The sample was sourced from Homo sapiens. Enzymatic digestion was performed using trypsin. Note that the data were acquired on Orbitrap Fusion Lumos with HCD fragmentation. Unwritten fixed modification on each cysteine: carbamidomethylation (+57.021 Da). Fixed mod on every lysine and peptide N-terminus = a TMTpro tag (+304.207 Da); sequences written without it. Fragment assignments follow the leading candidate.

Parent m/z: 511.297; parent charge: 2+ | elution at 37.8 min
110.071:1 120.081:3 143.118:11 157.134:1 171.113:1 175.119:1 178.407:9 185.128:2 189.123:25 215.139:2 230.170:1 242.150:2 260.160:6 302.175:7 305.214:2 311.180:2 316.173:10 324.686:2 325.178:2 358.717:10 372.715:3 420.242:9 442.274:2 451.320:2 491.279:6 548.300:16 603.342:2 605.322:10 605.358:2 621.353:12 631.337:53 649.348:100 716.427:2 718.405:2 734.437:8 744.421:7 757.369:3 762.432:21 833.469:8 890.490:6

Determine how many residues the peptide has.
Its length is 8 residues.

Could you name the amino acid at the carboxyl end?
The residue is leucine or isoleucine (L/I).

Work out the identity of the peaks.
189.123 y2 +GL, 260.160 y3 +A, 420.242 b1 +D, 491.279 b2 +A, 548.300 b3 +G, 649.348 b4 +T, 762.432 b5 +I, 833.469 b6 +A, 890.490 b7 +G, 171.113 y2-18, 242.150 y3-18, 631.337 b4-18, 744.421 b5-18, 621.353 a4, 734.437 a5, 157.134 int(IA-28), 185.128 int(IA), 215.139 int(TI), 305.214 whole tag

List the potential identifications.
DAGTIAGL - secure

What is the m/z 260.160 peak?
m/z 260.160 is y3: the last 3 residues (AGL), charge 1+.

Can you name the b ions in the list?
b1, b2, b3, b4, b5, b6 and b7.